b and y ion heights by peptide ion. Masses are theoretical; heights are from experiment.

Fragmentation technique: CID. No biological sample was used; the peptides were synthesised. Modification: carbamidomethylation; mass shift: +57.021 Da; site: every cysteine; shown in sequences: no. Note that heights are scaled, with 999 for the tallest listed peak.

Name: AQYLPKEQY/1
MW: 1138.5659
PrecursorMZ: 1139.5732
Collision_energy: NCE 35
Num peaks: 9
363.166 30 b3
476.250 20 b4
567.277 40 y4
664.330 999 y5
701.398 10 b6
777.414 140 y6
830.441 190 b7
940.477 120 y7
958.499 220 b8

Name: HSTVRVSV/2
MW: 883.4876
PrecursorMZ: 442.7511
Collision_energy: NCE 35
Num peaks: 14
205.118 30 y2
225.098 480 b2
291.161 60 b5²⁺
326.146 20 b3
340.696 70 b6²⁺
384.212 500 b7²⁺
425.214 989 b4
460.288 60 y4
559.356 160 y5
581.315 20 b5
660.404 889 y6
680.384 10 b6
747.436 999 y7
767.416 20 b7

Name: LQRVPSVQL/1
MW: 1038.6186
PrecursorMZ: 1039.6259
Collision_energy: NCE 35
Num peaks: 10
359.229 10 y3
398.251 220 b3
497.319 150 b4
543.314 210 y5
642.382 50 y6
681.404 30 b6
780.473 80 b7
798.483 100 y7
908.531 290 b8
926.542 999 y8

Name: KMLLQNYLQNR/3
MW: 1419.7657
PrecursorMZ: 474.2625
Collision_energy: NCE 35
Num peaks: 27
175.119 40 y1
209.114 30 y3²⁺
260.143 10 b2
265.656 90 y4²⁺
289.162 120 y2
307.688 100 b5²⁺
347.188 60 y5²⁺
364.710 100 b6²⁺
373.227 80 b3
404.209 140 y6²⁺
417.220 999 y3
446.241 929 b7²⁺
468.238 190 y7²⁺
486.311 170 b4
502.784 440 b8²⁺
524.780 50 y8²⁺
530.305 989 y4
566.813 90 b9²⁺
581.322 60 y9²⁺
614.369 100 b5
623.834 30 b10²⁺
646.843 60 y10²⁺
693.368 110 y5
728.412 170 b6
807.411 80 y6
891.476 110 b7
1004.560 20 b8

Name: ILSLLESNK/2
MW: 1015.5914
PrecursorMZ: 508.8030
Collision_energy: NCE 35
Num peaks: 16
227.175 220 b2
261.156 10 y2
295.661 10 y5²⁺
314.207 50 b3
348.188 80 y3
395.719 30 y7²⁺
427.292 110 b4
452.261 70 y8²⁺
477.230 160 y4
540.376 70 b5
590.314 170 y5
669.418 80 b6
703.398 160 y6
756.450 10 b7
790.430 999 y7
903.515 60 y8

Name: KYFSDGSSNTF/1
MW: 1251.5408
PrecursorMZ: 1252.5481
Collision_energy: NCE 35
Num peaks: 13
439.234 40 b3
526.266 40 b4
612.262 60 y6
641.293 999 b5
698.314 110 b6
727.289 40 y7
785.346 220 b7
814.321 120 y8
872.378 190 b8
961.390 190 y9
986.421 430 b9
1087.469 649 b10
1124.453 210 y10

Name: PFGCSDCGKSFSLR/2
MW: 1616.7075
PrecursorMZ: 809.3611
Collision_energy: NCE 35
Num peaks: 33
245.128 30 b2
288.203 20 y2
302.150 50 b3
375.235 90 y3
462.181 80 b4
477.745 60 y8²⁺
505.197 10 b9²⁺
522.303 130 y4
535.258 10 y9²⁺
549.213 30 b5
578.774 60 y10²⁺
609.336 519 y5
658.790 80 y11²⁺
664.240 330 b6
665.763 90 b12²⁺
687.300 999 y12²⁺
722.305 10 b13²⁺
737.430 90 y6
760.835 669 y13²⁺
794.452 270 y7
824.270 20 b7
881.292 20 b8
954.483 769 y8
1009.387 240 b9
1069.510 190 y9
1096.419 40 b10
1156.542 310 y10
1243.487 70 b11
1316.572 70 y11
1330.519 20 b12
1373.594 230 y12
1443.603 70 b13
1520.662 20 y13

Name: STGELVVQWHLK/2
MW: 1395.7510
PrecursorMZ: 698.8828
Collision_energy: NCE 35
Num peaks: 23
260.197 50 y2
375.151 70 b4
397.256 140 y3
488.235 90 b5
511.811 40 y8²⁺
569.288 160 b10²⁺
576.332 30 y9²⁺
583.335 370 y4
587.304 190 b6
604.843 330 y10²⁺
625.830 20 b11²⁺
655.367 30 y11²⁺
686.372 70 b7
711.394 340 y5
810.462 999 y6
814.430 80 b8
909.531 599 y7
1000.510 70 b9
1022.615 230 y8
1137.569 130 b10
1151.657 20 y9
1208.679 50 y10
1250.653 150 b11

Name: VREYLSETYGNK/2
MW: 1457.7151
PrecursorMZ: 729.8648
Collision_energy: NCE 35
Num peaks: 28
256.177 89 b2
261.156 133 y2
318.177 289 y3
385.219 89 b3
399.685 44 y7²⁺
439.224 44 b7²⁺
456.227 89 y8²⁺
481.241 400 y4
489.748 44 b8²⁺
548.283 222 b4
571.280 22 b9²⁺
582.288 621 y5
599.791 111 b10²⁺
602.280 111 y10²⁺
656.812 67 b11²⁺
661.367 666 b5
680.331 111 y11²⁺
711.331 377 y6
748.399 244 b6
798.363 444 y7
877.441 999 b7
911.447 178 y8
978.489 644 b8
1074.510 178 y9
1141.552 799 b9
1198.574 555 b10
1203.553 244 y10
1312.617 511 b11

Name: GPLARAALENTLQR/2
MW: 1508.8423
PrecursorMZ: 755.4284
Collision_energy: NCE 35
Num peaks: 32
268.166 90 b3
303.178 40 y2
319.193 10 b7²⁺
339.203 50 b4
416.262 90 y3
437.243 20 y7²⁺
440.256 40 b9²⁺
495.304 270 b5
497.277 30 b10²⁺
508.280 30 y9²⁺
517.309 110 y4
547.801 90 b11²⁺
566.341 100 b6
586.331 100 y10²⁺
604.343 50 b12²⁺
621.849 150 y11²⁺
631.352 899 y5
637.378 200 b7
668.373 30 b13²⁺
678.391 80 y12²⁺
726.918 120 y13²⁺
750.462 20 b8
760.395 120 y6
873.479 380 y7
879.505 939 b9
944.516 559 y8
993.548 190 b10
1015.553 999 y9
1094.595 200 b11
1171.654 10 y10
1207.679 350 b12
1335.738 500 b13

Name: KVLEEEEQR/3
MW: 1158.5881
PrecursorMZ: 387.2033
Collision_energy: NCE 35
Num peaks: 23
152.092 20 y2²⁺
175.119 160 y1
216.614 100 y3²⁺
228.171 110 b2
235.652 50 b4²⁺
281.135 160 y4²⁺
300.174 150 b5²⁺
303.178 460 y2
341.255 360 b3
345.656 90 y5²⁺
364.695 569 b6²⁺
410.178 120 y6²⁺
429.216 320 b7²⁺
432.220 999 y3
466.720 70 y7²⁺
470.297 310 b4
493.245 50 b8²⁺
516.254 30 y8²⁺
561.263 240 y4
599.340 270 b5
690.305 20 y5
728.383 80 b6
857.425 10 b7

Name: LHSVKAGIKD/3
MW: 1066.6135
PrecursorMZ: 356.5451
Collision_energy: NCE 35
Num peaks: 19
134.045 60 y1
251.150 350 b2
252.145 170 y5²⁺
262.140 30 y2
283.176 30 b5²⁺
316.192 30 y6²⁺
318.695 719 b6²⁺
338.182 60 b3
347.206 60 b7²⁺
375.224 50 y3
403.748 40 b8²⁺
409.243 999 y8²⁺
432.245 140 y4
437.251 60 b4
467.795 80 b9²⁺
477.772 480 y9²⁺
503.282 160 y5
565.346 60 b5
631.377 40 y6

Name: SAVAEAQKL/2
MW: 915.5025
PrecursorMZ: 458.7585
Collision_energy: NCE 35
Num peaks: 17
132.102 30 y1
159.076 190 b2
230.150 20 y4²⁺
258.145 330 b3
260.197 290 y2
329.182 200 b4
330.190 40 y6²⁺
379.724 729 y7²⁺
388.255 100 y3
393.211 999 b8²⁺
415.243 190 y8²⁺
529.262 140 b6
588.335 300 y5
657.320 350 b7
659.372 739 y6
758.441 440 y7
785.415 450 b8

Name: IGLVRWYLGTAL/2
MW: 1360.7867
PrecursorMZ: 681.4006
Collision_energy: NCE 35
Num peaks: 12
361.208 77 y4
474.292 154 y5
539.366 77 b5
580.335 461 b10²⁺
615.853 999 b11²⁺
624.859 154 y11²⁺
637.356 230 y6
725.446 77 b6
888.509 307 b7
1001.593 615 b8
1058.615 77 b9
1159.662 230 b10